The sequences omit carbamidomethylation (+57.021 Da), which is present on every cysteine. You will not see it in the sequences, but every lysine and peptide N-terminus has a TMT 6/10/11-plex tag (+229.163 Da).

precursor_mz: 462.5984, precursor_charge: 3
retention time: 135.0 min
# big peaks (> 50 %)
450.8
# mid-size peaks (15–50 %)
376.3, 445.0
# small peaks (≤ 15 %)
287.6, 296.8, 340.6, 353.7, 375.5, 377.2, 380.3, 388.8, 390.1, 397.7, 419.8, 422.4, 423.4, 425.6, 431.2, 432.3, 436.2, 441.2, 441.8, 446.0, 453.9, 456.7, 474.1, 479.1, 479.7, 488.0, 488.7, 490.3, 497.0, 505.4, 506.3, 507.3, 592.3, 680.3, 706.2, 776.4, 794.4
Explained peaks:
353.7  b4++
376.3  y1
377.2  y1 isotope
441.2  y6++
497.0  b7-H2O++
680.3  y4
Top hit: IYSLSCGK [likely]; or NTFAFAEK [unlikely]

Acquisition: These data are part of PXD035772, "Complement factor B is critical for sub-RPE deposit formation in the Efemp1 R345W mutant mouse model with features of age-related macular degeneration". Sample from Mus musculus. Peptides were produced with trypsin as the protease. These are CID spectra acquired on Orbitrap Fusion Lumos. The fragment scans are low resolution (about ±0.5 m/z).